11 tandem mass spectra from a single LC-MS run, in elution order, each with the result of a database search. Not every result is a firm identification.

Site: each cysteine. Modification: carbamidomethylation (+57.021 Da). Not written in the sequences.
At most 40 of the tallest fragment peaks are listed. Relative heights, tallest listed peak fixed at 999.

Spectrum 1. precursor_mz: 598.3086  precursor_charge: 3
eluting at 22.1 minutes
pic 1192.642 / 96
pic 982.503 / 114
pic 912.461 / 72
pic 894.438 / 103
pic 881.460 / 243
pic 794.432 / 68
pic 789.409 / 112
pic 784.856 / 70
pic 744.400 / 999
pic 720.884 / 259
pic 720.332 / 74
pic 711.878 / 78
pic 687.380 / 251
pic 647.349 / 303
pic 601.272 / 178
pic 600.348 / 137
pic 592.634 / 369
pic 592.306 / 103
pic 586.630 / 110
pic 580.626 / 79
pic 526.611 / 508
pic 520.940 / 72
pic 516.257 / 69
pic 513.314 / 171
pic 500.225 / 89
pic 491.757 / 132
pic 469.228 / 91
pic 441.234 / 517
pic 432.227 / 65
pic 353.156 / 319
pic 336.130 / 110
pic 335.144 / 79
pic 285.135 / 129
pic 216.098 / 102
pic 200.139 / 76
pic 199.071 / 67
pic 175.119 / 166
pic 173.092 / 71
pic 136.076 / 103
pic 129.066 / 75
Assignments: y1+ +R = 175.119; y4+ +PLQ = 513.314; y5+ +S = 600.348; y6+ +S = 687.380; y7+ +G = 744.400; y8+ +H = 881.460; y8++ = 441.234; y9+ +T = 982.503; y9++ = 491.757; y11+ +PL = 1192.642; y12++ +T = 647.349; y13++ +F = 720.884; y14++ +H = 789.409; y14+++ = 526.611; b2+ +TN = 216.098; b3+ +H = 353.156; b4+ +F = 500.225; b5+ +T = 601.272; b8+ +PLT = 912.461; y8-H2O++ = 432.227; y13-H2O++ = 711.878; b2-NH3+ = 199.071; b3-H2O+ = 335.144; b3-NH3+ = 336.130; b9-H2O++ = 516.257; prec-H2O+++ = 592.306; prec-NH3+++ = 592.634; internal HF = 285.135
Match: TNHFTPLTHGSSPLQR
Reliability: almost certain
Close rivals: n/a
Elemental formula: C78H121N25O24; Precursor error: +1.3 ppm; Matched intensity: 85%; Cleavages seen: 11 of 15

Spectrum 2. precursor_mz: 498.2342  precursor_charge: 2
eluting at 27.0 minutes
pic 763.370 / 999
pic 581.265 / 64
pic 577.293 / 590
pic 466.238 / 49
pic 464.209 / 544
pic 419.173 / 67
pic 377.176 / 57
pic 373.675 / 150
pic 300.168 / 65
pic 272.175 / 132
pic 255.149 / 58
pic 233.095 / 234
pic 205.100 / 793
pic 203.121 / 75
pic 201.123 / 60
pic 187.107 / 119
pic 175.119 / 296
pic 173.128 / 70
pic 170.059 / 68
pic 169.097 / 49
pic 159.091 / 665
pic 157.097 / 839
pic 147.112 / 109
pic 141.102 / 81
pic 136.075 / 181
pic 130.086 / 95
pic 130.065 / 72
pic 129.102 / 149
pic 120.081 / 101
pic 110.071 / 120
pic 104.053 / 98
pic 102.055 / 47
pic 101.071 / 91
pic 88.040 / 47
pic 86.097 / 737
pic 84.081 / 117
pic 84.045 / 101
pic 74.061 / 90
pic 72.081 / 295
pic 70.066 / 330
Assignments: y1+ +R = 175.119; y3+ +SD = 377.176; y4+ +S = 464.209; y5+ +L = 577.293; y6+ +W = 763.370; b2+ +TM = 233.095; b3+ +W = 419.173; y6-NH3++ = 373.675; a1+ = 74.061; a2+ = 205.100; internal LS-CO = 173.128; internal LS = 201.123; internal WL-CO = 272.175; internal WL = 300.168; immonium L/I = 86.097; immonium D = 88.040; immonium M = 104.053; immonium W = 159.091
Match: TMWLSSDR
Reliability: almost certain
Close rivals: n/a
Elemental formula: C42H66N12O14S; Precursor error: -0.4 ppm; Matched intensity: 64%; Cleavages seen: 5 of 7

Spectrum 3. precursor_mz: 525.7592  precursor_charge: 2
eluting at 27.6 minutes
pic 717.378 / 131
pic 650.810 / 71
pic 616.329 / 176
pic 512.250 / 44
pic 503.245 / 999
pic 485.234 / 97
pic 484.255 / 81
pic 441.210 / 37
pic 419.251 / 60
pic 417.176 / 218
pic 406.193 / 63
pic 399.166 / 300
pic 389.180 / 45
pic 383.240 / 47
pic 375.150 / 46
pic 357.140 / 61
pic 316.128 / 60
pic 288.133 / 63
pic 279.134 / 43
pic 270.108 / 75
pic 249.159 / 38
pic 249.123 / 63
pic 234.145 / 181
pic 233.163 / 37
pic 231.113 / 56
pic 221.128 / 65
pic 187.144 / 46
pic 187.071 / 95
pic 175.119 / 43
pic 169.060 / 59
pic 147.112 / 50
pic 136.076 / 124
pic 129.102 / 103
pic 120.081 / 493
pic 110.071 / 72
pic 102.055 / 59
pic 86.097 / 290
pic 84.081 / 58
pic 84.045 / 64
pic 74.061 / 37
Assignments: y1+ +K = 147.112; y2+ +S = 234.145; y4+ +GD = 406.193; y5+ +P = 503.245; y6+ +L = 616.329; y7+ +T = 717.378; b2+ +EG = 187.071; y1-H2O+ = 129.102; y5-H2O+ = 485.234; b2-H2O+ = 169.060; b3-H2O+ = 316.128; b4-H2O+ = 417.176; a1+ = 102.055; internal FT-CO = 221.128; internal FT-H2O = 231.113; internal FT = 249.123; internal PGD = 270.108; internal PGDS = 357.140; immonium T = 74.061; immonium E-H2O = 84.045; immonium K-NH3 = 84.081; immonium L/I = 86.097; immonium F = 120.081
Match: EGFTLPGDSK
Reliability: almost certain
Close rivals: n/a
Elemental formula: C46H71N11O17; Precursor error: +0.9 ppm; Matched intensity: 75%; Cleavages seen: 7 of 9

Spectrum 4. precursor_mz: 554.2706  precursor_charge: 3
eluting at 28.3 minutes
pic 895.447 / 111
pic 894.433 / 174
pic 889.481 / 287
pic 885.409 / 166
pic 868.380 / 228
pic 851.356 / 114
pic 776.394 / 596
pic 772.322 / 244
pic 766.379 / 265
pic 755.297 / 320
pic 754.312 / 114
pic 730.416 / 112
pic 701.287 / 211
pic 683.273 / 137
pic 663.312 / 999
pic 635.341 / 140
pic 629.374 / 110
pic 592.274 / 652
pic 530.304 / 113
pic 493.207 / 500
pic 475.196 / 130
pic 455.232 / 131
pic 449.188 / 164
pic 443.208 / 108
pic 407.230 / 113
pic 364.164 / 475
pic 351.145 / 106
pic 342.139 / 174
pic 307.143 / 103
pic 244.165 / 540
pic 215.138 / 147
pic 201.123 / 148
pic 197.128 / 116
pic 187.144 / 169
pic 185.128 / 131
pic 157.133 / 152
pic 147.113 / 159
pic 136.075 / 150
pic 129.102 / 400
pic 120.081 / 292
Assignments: y1+ +K = 147.113; y2+ +C = 307.143; y3+ +G = 364.164; y4+ +E = 493.207; y5+ +V = 592.274; y6+ +A = 663.312; y7+ +L = 776.394; y8+ +L = 889.481; b6+ = 701.287; b7+ +A = 772.322; b8+ +L = 885.409; y1-H2O+ = 129.102; y4-H2O+ = 475.196; b6-H2O+ = 683.273; b7-H2O+ = 754.312; b7-NH3+ = 755.297; b8-NH3+ = 868.380; internal AL-CO = 157.133; internal AL = 185.128
Match: NQNENTALLAVEGCK
Reliability: almost certain
Close rivals: n/a
Elemental formula: C67H113N21O26S; Precursor error: +0.8 ppm; Matched intensity: 63%; Cleavages seen: 9 of 14

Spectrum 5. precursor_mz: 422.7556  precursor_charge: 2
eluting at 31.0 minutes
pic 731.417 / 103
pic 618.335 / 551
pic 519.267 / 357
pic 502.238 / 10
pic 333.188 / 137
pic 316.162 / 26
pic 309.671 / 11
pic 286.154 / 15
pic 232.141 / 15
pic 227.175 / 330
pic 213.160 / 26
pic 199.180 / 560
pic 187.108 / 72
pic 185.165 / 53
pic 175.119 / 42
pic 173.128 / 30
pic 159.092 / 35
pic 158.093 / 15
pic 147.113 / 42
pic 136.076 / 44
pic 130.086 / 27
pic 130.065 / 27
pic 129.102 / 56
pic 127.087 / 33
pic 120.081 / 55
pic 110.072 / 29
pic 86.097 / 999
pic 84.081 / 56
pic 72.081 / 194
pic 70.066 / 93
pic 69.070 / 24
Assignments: y1+ +R = 175.119; y2+ +G = 232.141; y3+ +T = 333.188; y4+ +W = 519.267; y5+ +V = 618.335; y5++ = 309.671; y6+ +L = 731.417; b2+ +IL = 227.175; y1-NH3+ = 158.093; y3-NH3+ = 316.162; y4-NH3+ = 502.238; a2+ = 199.180; internal LV-CO = 185.165; internal LV = 213.160; internal VW = 286.154; immonium V = 72.081; immonium L/I = 86.097; immonium W = 159.092
Match: ILVWTGR
Reliability: almost certain
Close rivals: n/a
Elemental formula: C40H65N11O9; Precursor error: -0.0 ppm; Matched intensity: 86%; Cleavages seen: 6 of 6

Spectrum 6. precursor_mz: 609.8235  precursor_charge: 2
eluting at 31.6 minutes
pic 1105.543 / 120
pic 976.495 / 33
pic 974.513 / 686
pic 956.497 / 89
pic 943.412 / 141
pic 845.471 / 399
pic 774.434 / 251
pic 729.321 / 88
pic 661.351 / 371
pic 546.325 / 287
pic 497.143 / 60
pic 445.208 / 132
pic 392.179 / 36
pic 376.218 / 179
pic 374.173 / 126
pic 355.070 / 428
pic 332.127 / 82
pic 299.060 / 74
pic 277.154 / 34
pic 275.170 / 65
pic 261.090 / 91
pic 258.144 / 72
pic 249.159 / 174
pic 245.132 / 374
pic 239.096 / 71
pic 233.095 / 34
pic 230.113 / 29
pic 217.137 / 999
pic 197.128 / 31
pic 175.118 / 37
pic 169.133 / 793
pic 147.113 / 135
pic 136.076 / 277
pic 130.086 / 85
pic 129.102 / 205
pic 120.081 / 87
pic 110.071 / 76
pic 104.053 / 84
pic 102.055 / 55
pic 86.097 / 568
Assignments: y1+ +K = 147.113; y2+ +Q = 275.170; y3+ +T = 376.218; y5+ +GL = 546.325; y6+ +D = 661.351; y7+ +I = 774.434; y8+ +A = 845.471; y9+ +E = 974.513; y10+ +M = 1105.543; b2+ +LM = 245.132; b3+ +E = 374.173; b4+ +A = 445.208; y1-H2O+ = 129.102; y1-NH3+ = 130.086; y2-NH3+ = 258.144; y9-H2O+ = 956.497; a2+ = 217.137; internal TQ = 230.113; internal ME-CO = 233.095; internal ME = 261.090; internal MEA = 332.127; immonium L/I = 86.097; immonium E = 102.055; immonium M = 104.053
Match: LMEAIDGLTQK
Reliability: almost certain
Close rivals: n/a
Elemental formula: C52H91N13O18S; Precursor error: -0.1 ppm; Matched intensity: 69%; Cleavages seen: 9 of 10

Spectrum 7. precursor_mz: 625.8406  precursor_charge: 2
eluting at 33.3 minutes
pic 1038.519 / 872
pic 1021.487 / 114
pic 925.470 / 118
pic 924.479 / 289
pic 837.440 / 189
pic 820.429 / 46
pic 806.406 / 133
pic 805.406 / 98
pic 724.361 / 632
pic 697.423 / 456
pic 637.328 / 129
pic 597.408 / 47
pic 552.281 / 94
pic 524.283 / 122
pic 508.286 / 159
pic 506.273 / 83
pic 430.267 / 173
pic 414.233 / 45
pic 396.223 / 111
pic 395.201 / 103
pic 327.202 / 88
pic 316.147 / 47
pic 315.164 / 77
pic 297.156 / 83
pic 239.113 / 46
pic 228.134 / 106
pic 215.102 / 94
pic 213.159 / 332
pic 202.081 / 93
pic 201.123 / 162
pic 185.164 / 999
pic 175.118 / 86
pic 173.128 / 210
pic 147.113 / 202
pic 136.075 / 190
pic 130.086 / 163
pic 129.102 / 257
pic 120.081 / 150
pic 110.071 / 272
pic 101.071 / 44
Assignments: y1+ +R = 175.118; y3+ +GY = 395.201; y4+ +L = 508.286; y5+ +E = 637.328; y6+ +S = 724.361; y7+ +L = 837.440; y8+ +S = 924.479; y9+ +N = 1038.519; b2+ +VI = 213.159; b3+ +N = 327.202; b4+ +S = 414.233; y9-NH3+ = 1021.487; b4-H2O+ = 396.223; a2+ = 185.164; internal SL-CO = 173.128; internal SL = 201.123; internal NS = 202.081; internal IN = 228.134; internal INS-H2O = 297.156; internal INS = 315.164; immonium Y = 136.075
Match: VINSLSELGYR
Reliability: almost certain
Close rivals: n/a
Elemental formula: C55H91N15O18; Precursor error: -0.0 ppm; Matched intensity: 66%; Cleavages seen: 8 of 10

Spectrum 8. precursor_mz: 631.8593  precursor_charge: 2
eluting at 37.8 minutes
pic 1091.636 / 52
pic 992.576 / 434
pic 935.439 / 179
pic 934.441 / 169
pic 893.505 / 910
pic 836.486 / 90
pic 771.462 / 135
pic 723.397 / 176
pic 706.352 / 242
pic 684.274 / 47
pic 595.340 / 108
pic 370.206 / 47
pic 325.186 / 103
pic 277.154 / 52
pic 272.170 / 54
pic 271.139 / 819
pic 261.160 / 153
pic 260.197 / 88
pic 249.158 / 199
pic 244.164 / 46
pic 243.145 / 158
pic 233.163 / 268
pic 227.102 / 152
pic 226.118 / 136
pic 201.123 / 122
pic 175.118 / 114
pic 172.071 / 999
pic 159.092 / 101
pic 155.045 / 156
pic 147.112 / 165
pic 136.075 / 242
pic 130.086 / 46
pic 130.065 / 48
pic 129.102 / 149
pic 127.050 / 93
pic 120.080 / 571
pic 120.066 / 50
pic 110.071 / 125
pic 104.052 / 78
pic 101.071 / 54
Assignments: y1+ +K = 147.112; y2+ +L = 260.197; y5+ +TSF = 595.340; y6+ +Q = 723.397; y7+ +I = 836.486; y8+ +G = 893.505; y9+ +V = 992.576; y10+ +V = 1091.636; b2+ +GN = 172.071; b3+ +V = 271.139; b4+ +V = 370.206; y1-H2O+ = 129.102; y1-NH3+ = 130.086; b2-NH3+ = 155.045; a3+ = 243.145; internal FL-CO = 233.163; internal FL = 261.160; immonium Q = 101.071; immonium F = 120.080
Match: GNVVGIQTSFLK
Reliability: almost certain
Close rivals: n/a
Elemental formula: C57H95N15O17; Precursor error: +0.8 ppm; Matched intensity: 69%; Cleavages seen: 8 of 11

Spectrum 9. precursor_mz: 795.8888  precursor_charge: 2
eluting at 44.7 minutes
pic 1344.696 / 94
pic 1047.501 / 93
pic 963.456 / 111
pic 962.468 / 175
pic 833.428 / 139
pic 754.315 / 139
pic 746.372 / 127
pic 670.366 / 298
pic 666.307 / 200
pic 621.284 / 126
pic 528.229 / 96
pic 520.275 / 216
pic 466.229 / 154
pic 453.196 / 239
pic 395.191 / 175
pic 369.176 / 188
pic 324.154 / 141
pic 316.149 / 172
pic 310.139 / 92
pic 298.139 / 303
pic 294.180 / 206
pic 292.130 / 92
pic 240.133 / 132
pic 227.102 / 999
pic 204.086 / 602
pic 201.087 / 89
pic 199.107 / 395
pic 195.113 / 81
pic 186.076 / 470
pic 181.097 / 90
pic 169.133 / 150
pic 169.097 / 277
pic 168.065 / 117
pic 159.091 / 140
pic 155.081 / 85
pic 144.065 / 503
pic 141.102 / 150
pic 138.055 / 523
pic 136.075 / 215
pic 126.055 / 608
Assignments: y6+ = 670.366; y7+ +Y = 833.428; y8+ +E = 962.468; immonium Y = 136.075; immonium W = 159.091
Match: SAWGNIEYPPPFGR
Reliability: about even
Close rivals: n/a

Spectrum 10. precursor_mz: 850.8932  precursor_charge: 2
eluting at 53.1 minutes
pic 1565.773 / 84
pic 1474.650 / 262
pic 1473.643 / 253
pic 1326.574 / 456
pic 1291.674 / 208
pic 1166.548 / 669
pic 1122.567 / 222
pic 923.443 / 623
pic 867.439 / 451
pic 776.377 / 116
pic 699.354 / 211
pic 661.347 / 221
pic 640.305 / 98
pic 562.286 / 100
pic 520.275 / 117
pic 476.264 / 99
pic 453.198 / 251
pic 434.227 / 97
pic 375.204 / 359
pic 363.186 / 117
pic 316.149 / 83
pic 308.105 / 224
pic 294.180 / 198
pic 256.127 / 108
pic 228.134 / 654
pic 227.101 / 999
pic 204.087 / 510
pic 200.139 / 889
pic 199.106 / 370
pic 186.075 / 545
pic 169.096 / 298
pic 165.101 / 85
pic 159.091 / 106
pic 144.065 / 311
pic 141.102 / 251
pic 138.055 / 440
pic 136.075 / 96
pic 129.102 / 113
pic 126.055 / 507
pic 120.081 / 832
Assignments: y3+ +SEK = 363.186; y6+ +ANL = 661.347; y7+ +D = 776.377; y8+ +F = 923.443; y10+ +GW = 1166.548; y11+ +C = 1326.574; y12+ +F = 1473.643; b2+ +NL = 228.134; b3+ +F = 375.204; y1-H2O+ = 129.102; a2+ = 200.139; internal FC = 308.105; immonium F = 120.081; immonium W = 159.091; y12+ 13C = 1474.650
Match: NLFCGWFDANLSEK
Reliability: almost certain
Close rivals: n/a
Elemental formula: C77H109N19O23S; Precursor error: +3.2 ppm; Matched intensity: 47%; Cleavages seen: 7 of 13

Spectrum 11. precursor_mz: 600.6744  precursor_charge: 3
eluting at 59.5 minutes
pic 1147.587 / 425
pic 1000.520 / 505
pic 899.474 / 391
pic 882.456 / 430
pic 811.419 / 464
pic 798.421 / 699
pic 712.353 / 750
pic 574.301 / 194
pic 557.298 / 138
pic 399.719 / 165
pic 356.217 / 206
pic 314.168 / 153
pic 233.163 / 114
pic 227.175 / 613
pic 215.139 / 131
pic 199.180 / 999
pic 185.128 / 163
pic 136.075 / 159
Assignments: y6+ = 798.421; y6++ = 399.719; y7+ +T = 899.474; y8+ +T = 1000.520; y9+ +F = 1147.587; y9++ = 574.301; b2+ +LL = 227.175; b3+ +E = 356.217; y7-NH3+ = 882.456; a2+ = 199.180; internal LA = 185.128; internal ELA = 314.168
Match: LLELALFTTPFHLER
Reliability: highly likely
Close rivals: n/a
Elemental formula: C86H134N20O22; Precursor error: +1.8 ppm; Matched intensity: 74%; Cleavages seen: 6 of 14

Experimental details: Proteolysis: trypsin. The spectra were recorded on Q Exactive Plus.